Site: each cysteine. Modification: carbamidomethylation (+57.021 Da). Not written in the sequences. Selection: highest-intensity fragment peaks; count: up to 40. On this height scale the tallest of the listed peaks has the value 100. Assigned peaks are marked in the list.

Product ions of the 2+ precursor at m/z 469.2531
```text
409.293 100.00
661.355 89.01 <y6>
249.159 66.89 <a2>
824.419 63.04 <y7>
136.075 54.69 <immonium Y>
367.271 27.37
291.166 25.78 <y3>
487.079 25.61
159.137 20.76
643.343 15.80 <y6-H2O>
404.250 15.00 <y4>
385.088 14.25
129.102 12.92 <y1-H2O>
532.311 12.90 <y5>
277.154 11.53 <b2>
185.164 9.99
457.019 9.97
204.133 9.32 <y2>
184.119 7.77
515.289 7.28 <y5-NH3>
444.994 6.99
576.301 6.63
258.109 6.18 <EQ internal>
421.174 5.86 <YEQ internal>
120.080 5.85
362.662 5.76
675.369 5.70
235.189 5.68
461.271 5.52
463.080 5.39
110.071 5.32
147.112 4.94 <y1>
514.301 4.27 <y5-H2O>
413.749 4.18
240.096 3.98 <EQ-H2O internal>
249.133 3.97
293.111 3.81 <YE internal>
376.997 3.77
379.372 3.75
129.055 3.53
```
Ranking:
  LYEQLSGK, probability 0.99
Molecular formula: C42H68N10O14 | Monoisotopic mass: 936.4916 Da | Precursor error: +0.0 ppm | Bonds covered: 7 of 7 | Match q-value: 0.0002 | Taxon: Homo sapiens | Residues the ladder does not order: none

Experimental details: Sample species: Homo sapiens. Recorded for this sample: material: cultured cells; health: non-small cell lung cancer; strain: VMRC-LCD; extract: tryptic peptides, SCX-StageTip fractionated. Digestion was done with trypsin. Instrument for these spectra: Orbitrap Fusion Lumos.